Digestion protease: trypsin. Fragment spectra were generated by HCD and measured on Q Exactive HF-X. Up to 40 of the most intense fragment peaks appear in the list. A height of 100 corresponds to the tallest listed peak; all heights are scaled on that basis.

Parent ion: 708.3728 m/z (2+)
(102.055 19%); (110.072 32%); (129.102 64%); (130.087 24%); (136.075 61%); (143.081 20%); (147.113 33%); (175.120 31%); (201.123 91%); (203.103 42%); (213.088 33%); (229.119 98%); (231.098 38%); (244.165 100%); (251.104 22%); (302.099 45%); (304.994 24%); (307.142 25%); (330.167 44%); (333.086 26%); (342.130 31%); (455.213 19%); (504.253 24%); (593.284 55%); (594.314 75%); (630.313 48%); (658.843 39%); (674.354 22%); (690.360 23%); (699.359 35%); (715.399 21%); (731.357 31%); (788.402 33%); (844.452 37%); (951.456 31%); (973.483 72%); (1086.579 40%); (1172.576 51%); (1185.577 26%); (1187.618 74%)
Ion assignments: 147.113 y1+ +K, 244.165 y2+ +P, 715.399 y6+, 844.452 y7+ +E, 973.483 y8+ +E, 1086.579 y9+ +L, 1187.618 y10+ +T, 594.314 y10++, 658.843 y11++ +E, 229.119 b2+ +VE, 330.167 b3+ +T, 1172.576 b10+, 129.102 y1-H2O+, 130.087 y1-NH3+, 201.123 a2+, 699.359 prec-H2O++, 203.103 internal ET-CO, 213.088 internal ET-H2O, 231.098 internal ET, 102.055 E immonium
Proposed sequence: VETLEEDRISPK
Reliability: confident, 99%
Modifications: none; Theoretical neutral mass: 1414.7304 Da; Cleavages seen: 8 of 11; Measured neutral mass: 1414.731 Da; Order not shown by the fragments: D7-S10